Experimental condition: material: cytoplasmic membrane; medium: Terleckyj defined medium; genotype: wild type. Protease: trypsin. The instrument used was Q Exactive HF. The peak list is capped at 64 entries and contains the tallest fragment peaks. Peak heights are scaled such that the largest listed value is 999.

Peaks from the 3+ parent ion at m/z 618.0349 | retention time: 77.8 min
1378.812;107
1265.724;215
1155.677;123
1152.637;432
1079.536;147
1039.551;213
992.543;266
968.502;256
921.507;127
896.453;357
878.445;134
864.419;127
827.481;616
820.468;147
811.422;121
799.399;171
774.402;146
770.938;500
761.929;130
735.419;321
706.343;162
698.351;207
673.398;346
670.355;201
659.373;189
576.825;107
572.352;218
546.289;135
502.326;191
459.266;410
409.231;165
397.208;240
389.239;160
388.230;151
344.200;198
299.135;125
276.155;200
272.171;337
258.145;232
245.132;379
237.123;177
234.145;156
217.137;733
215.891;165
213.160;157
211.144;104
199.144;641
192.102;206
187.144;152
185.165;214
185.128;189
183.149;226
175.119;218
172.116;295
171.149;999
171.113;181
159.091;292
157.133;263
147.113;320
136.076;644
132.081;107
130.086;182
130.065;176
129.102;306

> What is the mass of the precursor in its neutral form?
M = (m/z − 1.00728) × 3 = 1851.083 Da.

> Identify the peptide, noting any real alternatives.
- VVIATGRPIAGVTDLLEK - 0.99

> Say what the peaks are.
{"129.102": "y1-H2O", "130.086": "y1-NH3", "147.113": "y1", "171.149": "a2", "199.144": "b2", "258.145": "y2-H2O", "276.155": "y2", "389.239": "y3", "502.326": "y4", "735.419": "y14++", "761.929": "y15-H2O++", "770.938": "y15++", "827.481": "y16++"}
Probable second peptide in the scan: MIVLNSPSNPTGMIYSK (3+), giving y2 234.145, b2 245.132, b3 344.200, y3 397.208, y6 698.351, y7 799.399, y8 896.453